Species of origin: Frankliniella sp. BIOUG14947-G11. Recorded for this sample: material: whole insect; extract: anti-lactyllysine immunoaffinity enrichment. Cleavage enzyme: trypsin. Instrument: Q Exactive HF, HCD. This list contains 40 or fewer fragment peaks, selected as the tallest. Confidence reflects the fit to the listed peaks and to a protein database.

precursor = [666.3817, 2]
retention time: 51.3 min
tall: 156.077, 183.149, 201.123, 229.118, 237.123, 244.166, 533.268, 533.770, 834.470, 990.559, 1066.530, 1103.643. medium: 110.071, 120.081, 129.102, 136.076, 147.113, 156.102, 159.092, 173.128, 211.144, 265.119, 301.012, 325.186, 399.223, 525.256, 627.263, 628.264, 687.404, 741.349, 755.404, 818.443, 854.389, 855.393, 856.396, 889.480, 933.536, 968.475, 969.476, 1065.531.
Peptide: VEIGVFGK(cm)TVPK
Estimated confidence: 70%
Peak assignments: 147.113 [y(1)]; 244.166 [y(2)]; 687.404 [y(6)]; 834.470 [y(7)]; 933.536 [y(8)]; 990.559 [y(9)]; 1103.643 [y(10)]; 229.118 [b(2)]; 399.223 [b(4)]; 129.102 [y(1)-H2O]; 201.123 [a(2)]; 120.081 [immonium F]